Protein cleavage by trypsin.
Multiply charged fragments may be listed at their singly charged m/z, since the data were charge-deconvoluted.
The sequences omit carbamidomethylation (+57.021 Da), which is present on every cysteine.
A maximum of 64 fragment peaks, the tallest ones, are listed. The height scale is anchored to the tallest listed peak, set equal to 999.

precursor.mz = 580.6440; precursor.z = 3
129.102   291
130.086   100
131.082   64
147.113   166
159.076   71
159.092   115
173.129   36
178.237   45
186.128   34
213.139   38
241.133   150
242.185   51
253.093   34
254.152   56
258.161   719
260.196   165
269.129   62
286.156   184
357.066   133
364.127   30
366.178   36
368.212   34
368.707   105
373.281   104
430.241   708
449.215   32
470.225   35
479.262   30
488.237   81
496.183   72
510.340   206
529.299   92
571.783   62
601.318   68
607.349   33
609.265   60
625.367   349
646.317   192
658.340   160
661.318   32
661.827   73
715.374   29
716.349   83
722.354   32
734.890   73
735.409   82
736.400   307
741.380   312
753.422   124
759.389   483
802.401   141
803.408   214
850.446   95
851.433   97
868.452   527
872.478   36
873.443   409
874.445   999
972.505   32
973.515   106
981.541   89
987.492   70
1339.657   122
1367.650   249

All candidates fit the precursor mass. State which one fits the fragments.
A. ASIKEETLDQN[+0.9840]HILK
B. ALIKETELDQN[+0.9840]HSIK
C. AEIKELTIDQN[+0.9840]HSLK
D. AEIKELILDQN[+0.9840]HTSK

(A)

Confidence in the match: 0.99
What each peak is: y1-H2O = 129.10; y1-NH3 = 130.09; a2 = 131.08; y1 = 147.11; b2 = 159.08; y2-H2O = 242.19; N[+0.9840]H internal = 253.09; b3-H2O = 254.15; y2 = 260.20; N[+0.9840]HI internal = 366.18; y6-NH3 2+ = 368.71; y3 = 373.28; N[+0.9840]HIL internal = 479.26; KEET internal = 488.24; y4 = 510.34; b5 = 529.30; y5 = 625.37; b6 = 658.34; y11-H2O 2+ = 661.83; y12 2+ = 734.89; y6-NH3 = 736.40; b7-H2O = 741.38; y6 = 753.42; b7 = 759.39; y7-H2O = 850.45; y7-NH3 = 851.43; y7 = 868.45; b8 = 872.48; y8 = 981.54; b9 = 987.49; a12 = 1339.66; b12 = 1367.65